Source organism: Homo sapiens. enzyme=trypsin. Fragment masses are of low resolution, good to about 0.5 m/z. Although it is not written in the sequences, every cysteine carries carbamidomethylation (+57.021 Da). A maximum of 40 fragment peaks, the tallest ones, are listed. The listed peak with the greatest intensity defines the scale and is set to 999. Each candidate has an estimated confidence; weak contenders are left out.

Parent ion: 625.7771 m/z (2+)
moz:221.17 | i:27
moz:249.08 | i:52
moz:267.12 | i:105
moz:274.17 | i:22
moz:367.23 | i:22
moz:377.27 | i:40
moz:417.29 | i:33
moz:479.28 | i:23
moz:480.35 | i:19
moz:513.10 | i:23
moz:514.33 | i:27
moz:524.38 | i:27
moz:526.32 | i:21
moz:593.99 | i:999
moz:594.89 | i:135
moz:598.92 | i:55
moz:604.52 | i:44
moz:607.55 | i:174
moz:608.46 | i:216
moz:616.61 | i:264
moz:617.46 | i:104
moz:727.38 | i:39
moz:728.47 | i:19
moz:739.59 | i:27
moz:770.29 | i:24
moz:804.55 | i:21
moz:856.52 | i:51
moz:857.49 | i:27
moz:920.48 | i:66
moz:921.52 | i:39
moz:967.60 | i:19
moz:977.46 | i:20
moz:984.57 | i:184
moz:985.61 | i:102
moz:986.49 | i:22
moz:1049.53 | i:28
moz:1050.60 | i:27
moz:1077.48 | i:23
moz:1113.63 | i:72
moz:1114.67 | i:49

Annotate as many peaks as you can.
249.08: b2-H2O; 267.12: b2; 274.17: y2; 367.23: a3; 377.27: b3-H2O; 417.29: y3; 524.38: b4; 616.61: precursor-H2O^2; 727.38: y5; 728.47: y5+i; 856.52: y6; 857.49: y6+i; 967.60: y7-NH3; 977.46: b7; 984.57: y7; 985.61: y7+i; 1113.63: y8; 1114.67: y8+i

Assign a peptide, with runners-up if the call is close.
1. HEQEYM[+15.9949]E[+14.0157]VR (confidence 90%)

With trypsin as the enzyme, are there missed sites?
No missed cleavages.